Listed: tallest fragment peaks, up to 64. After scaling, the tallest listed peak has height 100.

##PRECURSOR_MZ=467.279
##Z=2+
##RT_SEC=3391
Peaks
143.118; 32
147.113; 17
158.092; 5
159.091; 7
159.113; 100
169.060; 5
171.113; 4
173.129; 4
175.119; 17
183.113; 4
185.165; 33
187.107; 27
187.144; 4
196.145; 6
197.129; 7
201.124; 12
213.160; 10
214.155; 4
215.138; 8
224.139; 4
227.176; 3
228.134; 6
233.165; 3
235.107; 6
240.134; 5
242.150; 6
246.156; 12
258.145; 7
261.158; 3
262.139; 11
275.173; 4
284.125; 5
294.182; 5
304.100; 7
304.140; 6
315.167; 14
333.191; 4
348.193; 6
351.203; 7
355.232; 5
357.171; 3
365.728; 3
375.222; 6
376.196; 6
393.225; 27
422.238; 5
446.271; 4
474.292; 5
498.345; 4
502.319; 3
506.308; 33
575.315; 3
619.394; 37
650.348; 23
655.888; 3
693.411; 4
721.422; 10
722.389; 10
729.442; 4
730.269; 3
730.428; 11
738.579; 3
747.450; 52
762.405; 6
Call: SVQLLFAR
Confidence in the match: 99%
Alternative assignments: nothing close
Theoretical neutral mass: 932.5444 Da | Share of listed intensity explained: 53% | Cleavages seen: 6 of 7 | Residues whose order the peaks leave open: S1-V2
Marked peaks:
y1+ 175.12
y2+ 246.16
y3+ 393.23
y4+ 506.31
y5+ 619.39
y6+ 747.45
b2+ 187.11
b3+ 315.17
y1-NH3+ 158.09
y3-NH3+ 376.20
y6-NH3+ 730.43
a2+ 159.11
internal QL-CO 214.16
internal LL 227.18
internal VQ 228.13
internal LF-CO 233.17
internal QL 242.15
internal LF 261.16
internal QLL 355.23

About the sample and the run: Taxonomy: Bos taurus. The sample: material: anterior pituitary; time: 21 weeks of age. The protease used was trypsin. Instrument: Q Exactive HF (fragmentation by HCD).